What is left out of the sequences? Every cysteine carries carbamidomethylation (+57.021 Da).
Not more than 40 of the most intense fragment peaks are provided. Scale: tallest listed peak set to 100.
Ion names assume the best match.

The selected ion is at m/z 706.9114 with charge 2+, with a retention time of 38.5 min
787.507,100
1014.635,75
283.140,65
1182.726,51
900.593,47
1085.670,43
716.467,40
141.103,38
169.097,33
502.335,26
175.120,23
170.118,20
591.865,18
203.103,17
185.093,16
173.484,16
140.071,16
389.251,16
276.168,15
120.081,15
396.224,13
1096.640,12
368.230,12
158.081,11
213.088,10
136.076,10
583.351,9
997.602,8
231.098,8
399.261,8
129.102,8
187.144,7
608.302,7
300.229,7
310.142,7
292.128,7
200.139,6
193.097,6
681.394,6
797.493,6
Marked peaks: [(141.10, "int(PA-CO)"), (169.10, "int(PA)"), (175.12, "y1+"), (203.10, "a2+"), (213.09, "b2-H2O+"), (231.10, "b2+"), (276.17, "y2+"), (283.14, "int(PAN)"), (310.14, "b3-H2O+"), (389.25, "y3+"), (396.22, "int(PANL)"), (399.26, "int(LAK(hib))"), (502.34, "y4+"), (583.35, "y10-NH3++"), (591.87, "y10++"), (608.30, "b6-H2O+"), (681.39, "int(PANLAK(hib))"), (716.47, "y5+"), (787.51, "y6+"), (900.59, "y7+"), (997.60, "y8-NH3+"), (1014.64, "y8+"), (1085.67, "y9+"), (1182.73, "y10+")]
Possible identities:
#1 ETPANLAK(hib)LLTR [45%]
#2 ETPANLAK(hib)ILTR [45%]
Observed mass: 1411.808 Da

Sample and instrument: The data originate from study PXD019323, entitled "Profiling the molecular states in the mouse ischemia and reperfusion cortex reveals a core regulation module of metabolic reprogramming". Organism of origin: Mus musculus. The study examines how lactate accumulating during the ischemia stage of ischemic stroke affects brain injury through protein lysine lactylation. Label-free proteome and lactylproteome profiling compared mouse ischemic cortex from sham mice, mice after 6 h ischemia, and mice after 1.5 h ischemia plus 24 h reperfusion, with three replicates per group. The peptides come from proteins digested with trypsin. Peptides were fragmented with HCD and the spectra were recorded on Q Exactive Plus.